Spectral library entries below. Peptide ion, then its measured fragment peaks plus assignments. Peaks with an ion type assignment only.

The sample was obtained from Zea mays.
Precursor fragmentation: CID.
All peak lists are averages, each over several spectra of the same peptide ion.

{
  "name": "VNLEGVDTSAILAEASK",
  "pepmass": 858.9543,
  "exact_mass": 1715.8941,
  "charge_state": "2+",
  "peak_list": [[305.1784,22,"y3"],[434.2228,22,"y4"],[439.2087,15,"b4-NH3"],[456.2342,47,"b4"],[505.2549,42,"y5"],[513.2611,32,"b5"],[584.3293,30,"a6"],[595.2980,21,"b6-NH3"],[612.3272,61,"b6"],[618.3391,43,"y6"],[727.3554,22,"b7"],[731.4203,24,"y7"],[743.8839,18,"y15-NH3++"],[752.3890,34,"y15++"],[752.8916,38,"y15++ iso1"],[809.4039,13,"y16++"],[811.3751,10,"b8-NH3"],[849.9295,21,"prec-H2O++"],[889.4847,45,"y9"],[990.5384,25,"y10"],[1105.5591,100,"y11"],[1261.6516,46,"y13"],[1390.7036,21,"y14"]]
}
Confidence in the match: very high

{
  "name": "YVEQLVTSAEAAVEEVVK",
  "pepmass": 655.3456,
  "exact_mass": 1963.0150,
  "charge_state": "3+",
  "peak_list": [[520.2327,23,"b4"],[603.3241,48,"y5"],[605.3205,19,"a5"],[633.3151,45,"b5"],[702.3918,67,"y6"],[704.3889,13,"a6"],[732.3818,37,"b6"],[773.4289,100,"y7"],[815.4195,14,"b7-H2O"],[833.4269,20,"b7"],[844.4646,75,"y8"],[902.4508,14,"b8-H2O"],[973.5015,44,"y9"],[1044.5487,14,"y10"],[1120.5447,12,"b10"]]
}
Confidence in the match: very high

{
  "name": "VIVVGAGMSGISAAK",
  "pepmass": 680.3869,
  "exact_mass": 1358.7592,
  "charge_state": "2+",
  "peak_list": [[185.1612,4,"a2"],[213.1553,20,"b2"],[256.1603,4,"int(VVG)"],[312.2222,34,"b3"],[327.1962,4,"int(VVGA)"],[369.2434,5,"int(IVVG)"],[376.2131,12,"y4"],[383.2949,4,"a4"],[411.2895,7,"b4"],[468.3100,4,"b5"],[489.2940,3,"y5"],[524.7693,7,"y12++"],[539.3473,4,"b6"],[546.3157,10,"y6"],[574.3014,8,"y13++"],[596.3670,3,"b7"],[633.3469,21,"y7"],[764.3865,11,"y8"],[821.4069,45,"y9"],[892.4435,25,"y10"],[931.4551,4,"y11-H2O"],[949.4641,100,"y11"],[1030.5212,2,"y12-H2O"],[1048.5315,48,"y12"],[1147.5990,24,"y13"]]
}
Confidence in the match: very high